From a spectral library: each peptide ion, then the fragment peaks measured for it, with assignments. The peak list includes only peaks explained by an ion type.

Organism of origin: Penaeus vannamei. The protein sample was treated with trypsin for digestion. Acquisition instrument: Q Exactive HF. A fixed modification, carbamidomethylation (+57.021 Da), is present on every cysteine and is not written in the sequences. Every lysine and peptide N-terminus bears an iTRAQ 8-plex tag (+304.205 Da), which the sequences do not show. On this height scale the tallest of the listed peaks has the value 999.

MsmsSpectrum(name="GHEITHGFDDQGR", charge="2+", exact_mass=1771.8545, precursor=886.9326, peakList=[(110.072, 148, "imm(H)"), (175.119, 213, "y_1"), (360.198, 999, "y_3"), (362.228, 358, "b_1"), (471.293, 200, "a_2"), (475.226, 417, "y_4"), (499.287, 246, "b_2"), (600.334, 128, "a_3"), (628.330, 371, "b_3"), (741.415, 183, "b_4"), (794.338, 183, "y_7"), (878.411, 95, "precursor-17^2"), (931.405, 189, "y_8"), (1032.448, 214, "y_9"), (1145.542, 143, "y_10")])
Conf.: secure

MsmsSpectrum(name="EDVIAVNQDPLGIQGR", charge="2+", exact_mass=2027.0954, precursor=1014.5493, peakList=[(175.119, 379, "y_1"), (434.249, 254, "b_1"), (549.276, 501, "b_2"), (648.344, 277, "b_3"), (740.441, 999, "y_7"), (761.429, 202, "b_4"), (832.468, 187, "b_5"), (931.540, 96, "b_6"), (1267.681, 110, "y_12"), (1288.663, 133, "b_9")])
Conf.: secure

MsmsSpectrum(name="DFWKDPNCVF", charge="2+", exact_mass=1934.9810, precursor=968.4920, peakList=[(159.092, 269, "imm(W)"), (372.133, 376, "internal-PNC"), (420.237, 999, "b_1"), (471.202, 210, "internal-PNCV"), (567.307, 274, "b_2"), (636.280, 207, "y_5"), (650.859, 990, "b_5^2"), (725.395, 124, "a_3"), (753.388, 188, "b_3"), (756.408, 187, "b_7^2"), (836.422, 204, "b_8^2"), (881.484, 242, "internal-FWKD"), (1300.714, 350, "b_5")])
Conf.: secure